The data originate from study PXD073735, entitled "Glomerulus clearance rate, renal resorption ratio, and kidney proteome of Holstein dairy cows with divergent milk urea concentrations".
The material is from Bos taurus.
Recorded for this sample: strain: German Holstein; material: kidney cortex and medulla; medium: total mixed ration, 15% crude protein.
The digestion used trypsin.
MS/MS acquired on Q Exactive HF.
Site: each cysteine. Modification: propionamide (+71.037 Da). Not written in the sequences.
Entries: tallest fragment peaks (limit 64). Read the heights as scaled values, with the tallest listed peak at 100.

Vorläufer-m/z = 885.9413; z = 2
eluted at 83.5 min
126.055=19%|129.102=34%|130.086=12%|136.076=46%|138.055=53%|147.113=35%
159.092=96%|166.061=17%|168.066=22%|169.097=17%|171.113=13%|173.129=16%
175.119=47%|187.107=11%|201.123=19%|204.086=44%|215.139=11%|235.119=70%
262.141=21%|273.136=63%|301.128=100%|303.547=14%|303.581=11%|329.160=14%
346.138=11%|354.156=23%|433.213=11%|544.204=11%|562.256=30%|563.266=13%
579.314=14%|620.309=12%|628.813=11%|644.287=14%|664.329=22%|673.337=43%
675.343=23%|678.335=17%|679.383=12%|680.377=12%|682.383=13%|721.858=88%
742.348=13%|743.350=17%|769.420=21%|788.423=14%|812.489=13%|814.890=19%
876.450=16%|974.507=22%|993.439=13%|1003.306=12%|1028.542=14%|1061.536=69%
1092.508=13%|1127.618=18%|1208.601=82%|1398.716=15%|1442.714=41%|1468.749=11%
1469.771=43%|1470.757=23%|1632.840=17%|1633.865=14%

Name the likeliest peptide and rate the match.
- AAWPHFSWLLGQSDR	confident

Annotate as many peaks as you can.
159.092: imm. W | 175.119: y1 | 329.160: b3 | 562.256: y5 | 563.266: b5 | 664.329: y11-H2O²⁺ | 673.337: y11²⁺ | 675.343: y6 | 721.858: y12²⁺ | 788.423: y7 | 814.890: y13²⁺ | 974.507: y8 | 1061.536: y9 | 1208.601: y10 | 1442.714: y12

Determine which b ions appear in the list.
b3 and b5.

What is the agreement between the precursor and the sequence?
theoretical_mz=885.9392; error=+2.4 ppm.